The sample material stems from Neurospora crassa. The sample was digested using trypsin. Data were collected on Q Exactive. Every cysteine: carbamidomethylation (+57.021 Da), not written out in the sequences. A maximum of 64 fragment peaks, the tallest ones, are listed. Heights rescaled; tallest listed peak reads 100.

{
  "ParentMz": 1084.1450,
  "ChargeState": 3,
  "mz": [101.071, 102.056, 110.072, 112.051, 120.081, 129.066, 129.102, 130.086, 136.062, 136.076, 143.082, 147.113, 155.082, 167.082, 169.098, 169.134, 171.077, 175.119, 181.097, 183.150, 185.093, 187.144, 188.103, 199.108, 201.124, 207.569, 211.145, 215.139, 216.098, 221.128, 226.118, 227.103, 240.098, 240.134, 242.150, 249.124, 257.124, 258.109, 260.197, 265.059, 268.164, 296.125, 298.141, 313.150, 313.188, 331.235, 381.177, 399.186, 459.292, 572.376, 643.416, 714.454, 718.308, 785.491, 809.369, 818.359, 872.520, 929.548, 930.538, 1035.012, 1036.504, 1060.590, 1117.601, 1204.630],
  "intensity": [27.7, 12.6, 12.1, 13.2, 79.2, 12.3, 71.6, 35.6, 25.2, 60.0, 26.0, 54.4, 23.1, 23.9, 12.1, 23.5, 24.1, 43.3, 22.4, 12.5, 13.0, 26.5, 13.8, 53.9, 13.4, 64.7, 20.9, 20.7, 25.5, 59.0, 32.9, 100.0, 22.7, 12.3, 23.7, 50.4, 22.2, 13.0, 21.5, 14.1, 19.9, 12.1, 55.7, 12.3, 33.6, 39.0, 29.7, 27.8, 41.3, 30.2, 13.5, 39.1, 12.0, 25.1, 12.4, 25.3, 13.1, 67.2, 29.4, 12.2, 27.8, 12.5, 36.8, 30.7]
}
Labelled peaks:
* 101.071 = imm Q
* 102.056 = imm E
* 120.081 = imm F
* 129.102 = y1-H2O
* 130.086 = y1-NH3
* 136.076 = imm Y
* 147.113 = y1
* 216.098 = internal GSA
* 221.128 = a2
* 249.124 = b2
* 260.197 = y2
* 298.141 = internal PEA
* 313.188 = internal ALQ
* 331.235 = y3
* 399.186 = internal TPEA
* 459.292 = y4
* 572.376 = y5
* 643.416 = y6
* 714.454 = y7
* 785.491 = y8
* 872.520 = y9
* 929.548 = y10
* 1060.590 = y11
* 1117.601 = y12
* 1204.630 = y13
Hits:
* TFYSSSAFS[+79.9663]PSSETPEATSSGMGSAAALQALK isolated at M+2 (long shot, 35%)
* TFYSS[+79.9663]SAFSPSSETPEATSSGMGSAAALQALK isolated at M+2 (long shot, 10%)
* TFYSSS[+79.9663]AFSPSSETPEATSSGMGSAAALQALK isolated at M+2 (long shot, 10%)
* TFYS[+79.9663]SSAFSPSSETPEATSSGMGSAAALQALK isolated at M+2 (long shot, 10%)
* other (long shot, 35%)
Precursor neutral mass: 3249.413 Da (M+2 peak)